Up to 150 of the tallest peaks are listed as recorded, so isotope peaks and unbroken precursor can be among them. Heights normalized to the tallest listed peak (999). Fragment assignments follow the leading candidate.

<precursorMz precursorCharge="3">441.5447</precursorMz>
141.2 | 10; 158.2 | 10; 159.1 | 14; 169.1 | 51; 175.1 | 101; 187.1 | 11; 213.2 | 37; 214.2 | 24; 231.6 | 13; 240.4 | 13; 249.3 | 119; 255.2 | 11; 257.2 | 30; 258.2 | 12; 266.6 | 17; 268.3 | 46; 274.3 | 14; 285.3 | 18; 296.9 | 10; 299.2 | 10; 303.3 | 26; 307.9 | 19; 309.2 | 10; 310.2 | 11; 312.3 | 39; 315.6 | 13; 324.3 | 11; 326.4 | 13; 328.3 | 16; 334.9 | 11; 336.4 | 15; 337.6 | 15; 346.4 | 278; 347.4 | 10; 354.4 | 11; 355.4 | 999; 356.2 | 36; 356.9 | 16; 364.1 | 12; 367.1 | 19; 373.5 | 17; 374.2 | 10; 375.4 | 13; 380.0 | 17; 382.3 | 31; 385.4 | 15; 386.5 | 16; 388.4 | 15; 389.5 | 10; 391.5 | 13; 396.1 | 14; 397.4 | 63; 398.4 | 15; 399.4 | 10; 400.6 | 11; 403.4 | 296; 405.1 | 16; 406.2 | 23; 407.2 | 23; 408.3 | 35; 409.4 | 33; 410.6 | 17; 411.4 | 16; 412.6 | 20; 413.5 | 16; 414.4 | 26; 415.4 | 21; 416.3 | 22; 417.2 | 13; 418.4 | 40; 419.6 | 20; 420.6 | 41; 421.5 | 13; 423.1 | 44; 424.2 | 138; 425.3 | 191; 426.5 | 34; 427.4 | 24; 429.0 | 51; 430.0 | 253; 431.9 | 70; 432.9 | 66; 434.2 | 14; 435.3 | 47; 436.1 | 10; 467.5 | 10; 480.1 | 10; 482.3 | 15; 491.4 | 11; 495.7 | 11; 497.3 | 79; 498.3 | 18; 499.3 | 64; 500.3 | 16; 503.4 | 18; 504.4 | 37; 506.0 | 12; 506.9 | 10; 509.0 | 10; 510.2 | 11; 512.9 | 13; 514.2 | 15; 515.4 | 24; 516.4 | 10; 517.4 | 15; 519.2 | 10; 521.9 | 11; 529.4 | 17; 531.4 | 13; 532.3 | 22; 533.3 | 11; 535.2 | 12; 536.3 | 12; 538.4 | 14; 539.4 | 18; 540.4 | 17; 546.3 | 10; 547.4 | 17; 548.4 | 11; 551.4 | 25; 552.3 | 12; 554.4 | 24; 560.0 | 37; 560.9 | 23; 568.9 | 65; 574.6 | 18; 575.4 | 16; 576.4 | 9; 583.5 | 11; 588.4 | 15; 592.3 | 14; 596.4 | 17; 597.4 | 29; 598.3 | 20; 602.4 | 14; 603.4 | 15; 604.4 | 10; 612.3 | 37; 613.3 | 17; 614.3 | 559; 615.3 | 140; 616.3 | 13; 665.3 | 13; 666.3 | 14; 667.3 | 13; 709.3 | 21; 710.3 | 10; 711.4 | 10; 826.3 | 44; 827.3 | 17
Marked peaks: y1 +R = 175.1 | y2 +H = 312.3 | y4 +GQ = 497.3 | y4^2+ = 249.3 | y5 +D = 612.3 | y6 +P = 709.3 | y6^2+ = 355.4 | y10^3+ = 403.4 | b4 = 499.3 | b5 +D = 614.3 | b7 +PD = 826.3 | y6-18^2+ = 346.4 | y4 isotope = 498.3 | b4 isotope = 500.3 | y5 isotope = 613.3 | b5 isotope = 615.3 | y6 isotope = 710.3 | b7 isotope = 827.3
First choice: DNRLDPDGQHR (confident)
Modified residues: none | Calculated monoisotopic mass: 1321.6123 Da | Precursor error: -0.0 ppm | Intensity explained: 48% | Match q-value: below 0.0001 | Measured neutral mass: 1321.612 Da

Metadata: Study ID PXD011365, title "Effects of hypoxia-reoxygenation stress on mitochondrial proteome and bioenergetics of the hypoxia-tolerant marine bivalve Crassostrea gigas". In terms of species, the sample is from Magallana gigas. Proteins were subjected to digestion with trypsin. Low-resolution MS/MS; allow 0.5 m/z on fragment masses.